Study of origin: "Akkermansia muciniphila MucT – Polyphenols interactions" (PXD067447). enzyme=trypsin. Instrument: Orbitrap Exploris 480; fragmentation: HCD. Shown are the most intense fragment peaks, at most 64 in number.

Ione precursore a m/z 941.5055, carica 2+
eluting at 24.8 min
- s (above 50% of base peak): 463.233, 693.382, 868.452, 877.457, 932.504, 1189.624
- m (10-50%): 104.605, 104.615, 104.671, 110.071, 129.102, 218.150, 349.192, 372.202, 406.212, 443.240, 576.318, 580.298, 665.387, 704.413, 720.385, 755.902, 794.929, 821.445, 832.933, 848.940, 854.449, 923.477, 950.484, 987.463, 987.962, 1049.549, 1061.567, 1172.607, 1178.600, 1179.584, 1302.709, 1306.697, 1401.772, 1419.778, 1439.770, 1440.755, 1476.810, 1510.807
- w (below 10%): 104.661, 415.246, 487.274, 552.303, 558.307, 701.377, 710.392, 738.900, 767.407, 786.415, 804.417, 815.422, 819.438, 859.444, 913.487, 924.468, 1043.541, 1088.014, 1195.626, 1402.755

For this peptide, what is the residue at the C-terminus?
That is lysine (K).

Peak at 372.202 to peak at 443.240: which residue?
The residue mass of alanine (A) is 71.037, which matches the gap of 71.038.

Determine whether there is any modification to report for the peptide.
No, nothing to report.

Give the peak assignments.
y2 +AK at 218.150; y3 +M at 349.192; y4 +G at 406.212; y5 +G at 463.233; y6 +L at 576.318; y7 +K at 704.413; y10 +EVE at 1061.567; y11 +Q at 1189.624; y12 +L at 1302.709; y13 +H at 1439.770; y13++ at 720.385; y14 +A at 1510.807; y14++ at 755.902; y15++ +W at 848.940; y16++ +G at 877.457; b3 +KGW at 372.202; b4 +A at 443.240; b5 +H at 580.298; b6 +L at 693.382; b7 +Q at 821.445; b8 +E at 950.484; b9 +V at 1049.549; b10 +E at 1178.600; b11 +K at 1306.697; b12 +L at 1419.778; b12++ at 710.392; b13 +G at 1476.810; b13++ at 738.900; b14++ +G at 767.407; b15++ +M at 832.933; b16++ +A at 868.452; y1-H2O at 129.102; y11-NH3 at 1172.607; b7-NH3 at 804.417; b12-H2O at 1401.772; b12-NH3 at 1402.755; b16-H2O++ at 859.444; a4 at 415.246; a5 at 552.303; a6 at 665.387; prec-H2O++ at 932.504; immonium H at 110.071

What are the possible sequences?
KGWAHLQEVEKLGGMAK
Confidence: 99%

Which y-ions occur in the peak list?
y2, y3, y4, y5, y6, y7, y10, y11, y12, y13, y14, y15 and y16.

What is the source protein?
methylmalonyl-CoA mutase (Amuc_1983, B2UNS8), residues 410 to 426.